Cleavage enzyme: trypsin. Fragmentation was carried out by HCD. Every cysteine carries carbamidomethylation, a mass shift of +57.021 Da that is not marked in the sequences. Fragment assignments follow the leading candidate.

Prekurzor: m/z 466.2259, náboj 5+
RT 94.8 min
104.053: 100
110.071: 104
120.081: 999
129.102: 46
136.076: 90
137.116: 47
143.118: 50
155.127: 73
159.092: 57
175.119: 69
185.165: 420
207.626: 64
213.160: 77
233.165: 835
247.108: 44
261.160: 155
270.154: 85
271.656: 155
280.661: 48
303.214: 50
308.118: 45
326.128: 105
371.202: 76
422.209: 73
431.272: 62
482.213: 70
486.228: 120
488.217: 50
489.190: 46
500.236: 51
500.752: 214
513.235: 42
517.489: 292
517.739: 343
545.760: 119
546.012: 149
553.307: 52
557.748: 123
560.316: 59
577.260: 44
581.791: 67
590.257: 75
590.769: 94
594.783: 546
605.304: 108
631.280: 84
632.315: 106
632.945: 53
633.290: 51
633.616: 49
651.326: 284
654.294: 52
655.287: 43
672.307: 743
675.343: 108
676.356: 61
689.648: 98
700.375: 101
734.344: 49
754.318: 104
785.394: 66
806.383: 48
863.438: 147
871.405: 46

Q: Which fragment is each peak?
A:
175.119: y1 +R
303.214: y2 +K
560.316: y4 +EQ
280.661: y4++
675.343: y5 +D
806.383: y6 +M
488.217: y11+++
689.648: y16+++
261.160: b2 +FL
632.945: b15+++
207.626: y3-NH3++
271.656: y4-H2O++
590.257: y9-NH3++
233.165: a2
104.053: imm. M
110.071: imm. H
120.081: imm. F
136.076: imm. Y

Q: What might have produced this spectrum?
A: FLGLYRDEHQDFMDEQKR
Estimated confidence: 0.99
Also possible: none